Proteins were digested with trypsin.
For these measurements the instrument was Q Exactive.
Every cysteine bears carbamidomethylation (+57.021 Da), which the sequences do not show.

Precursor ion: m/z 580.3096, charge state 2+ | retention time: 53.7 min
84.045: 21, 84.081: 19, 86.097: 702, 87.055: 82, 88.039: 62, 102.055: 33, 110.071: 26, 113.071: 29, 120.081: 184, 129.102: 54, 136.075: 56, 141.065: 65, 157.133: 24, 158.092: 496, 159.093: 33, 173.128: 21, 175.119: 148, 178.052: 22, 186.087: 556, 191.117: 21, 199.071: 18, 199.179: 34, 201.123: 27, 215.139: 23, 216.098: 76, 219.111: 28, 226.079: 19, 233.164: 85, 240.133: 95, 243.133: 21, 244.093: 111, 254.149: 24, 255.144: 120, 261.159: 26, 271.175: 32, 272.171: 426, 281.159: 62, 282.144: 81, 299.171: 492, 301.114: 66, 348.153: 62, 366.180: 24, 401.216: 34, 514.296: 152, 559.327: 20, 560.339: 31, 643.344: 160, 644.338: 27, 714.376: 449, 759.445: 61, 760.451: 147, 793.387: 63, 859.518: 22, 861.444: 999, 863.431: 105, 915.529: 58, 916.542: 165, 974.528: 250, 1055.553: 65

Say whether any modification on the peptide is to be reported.
No modification to report.

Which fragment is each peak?
175.119 → y1+
272.171 → y2+
401.216 → y3+
514.296 → y4+
643.344 → y5+
714.376 → y6+
861.444 → y7+
974.528 → y8+
186.087 → b2+
299.171 → b3+
255.144 → y2-NH3+
281.159 → b3-H2O+
282.144 → b3-NH3+
87.055 → a1+
158.092 → a2+
271.175 → a3+
191.117 → internal FA-CO
215.139 → internal EL-CO
219.111 → internal FA
233.164 → internal IF-CO
243.133 → internal EL
261.159 → internal IF
348.153 → internal FAE
84.045 → immonium E-H2O
86.097 → immonium L/I
102.055 → immonium E
120.081 → immonium F

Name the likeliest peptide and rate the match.
NAIFAELEPR
Estimated probability: 99%
Could also be: -

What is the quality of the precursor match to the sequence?
Computed m/z 580.3089, giving +1.1 ppm error.

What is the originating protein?
Bifunctional protein FolD (folD, A0A9R0U681), residues 13 to 22.